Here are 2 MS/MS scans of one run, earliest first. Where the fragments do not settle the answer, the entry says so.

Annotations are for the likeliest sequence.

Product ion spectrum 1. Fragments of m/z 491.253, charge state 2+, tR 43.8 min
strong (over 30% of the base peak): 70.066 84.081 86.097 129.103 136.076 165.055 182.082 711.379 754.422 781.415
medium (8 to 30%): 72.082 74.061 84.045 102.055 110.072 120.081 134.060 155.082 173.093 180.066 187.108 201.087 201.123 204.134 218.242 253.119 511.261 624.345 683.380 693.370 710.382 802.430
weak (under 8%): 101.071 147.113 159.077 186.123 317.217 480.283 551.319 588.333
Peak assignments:
ion	m/z
y1 +Y	182.082
y2 +A	253.119
y6	710.382
y7 +A	781.415
b2 +EA	201.087
b5-H2O	511.261
b6-H2O	624.345
b7-H2O	711.379
a1	102.055
a2	173.093
int(SA)	159.077
int(LS)	201.123
imm. T	74.061
imm. E-H2O	84.045
imm. L/I	86.097
imm. Y	136.076
Candidate: EAATRLSAY (prob. 0.85) / something else (prob. 0.15)
Calculated mass: 980.4927 Da
Source protein: DNA-directed RNA polymerases I, II, and III subunit RPABC3 (POLR2H, P52434)
Species: Homo sapiens

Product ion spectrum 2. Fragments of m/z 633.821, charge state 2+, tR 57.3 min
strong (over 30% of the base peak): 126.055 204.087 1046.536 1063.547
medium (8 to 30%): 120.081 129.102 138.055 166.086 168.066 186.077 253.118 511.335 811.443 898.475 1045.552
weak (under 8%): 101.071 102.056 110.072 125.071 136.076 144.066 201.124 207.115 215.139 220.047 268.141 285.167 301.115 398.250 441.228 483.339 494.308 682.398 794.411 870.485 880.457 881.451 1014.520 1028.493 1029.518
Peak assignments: none made
Candidate: unknown

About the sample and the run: Species: Homo sapiens. Sample conditions: extract: MHC class I immunoprecipitated peptides. Undigested sample; no protease applied. The mass spectrometer was orbitrap.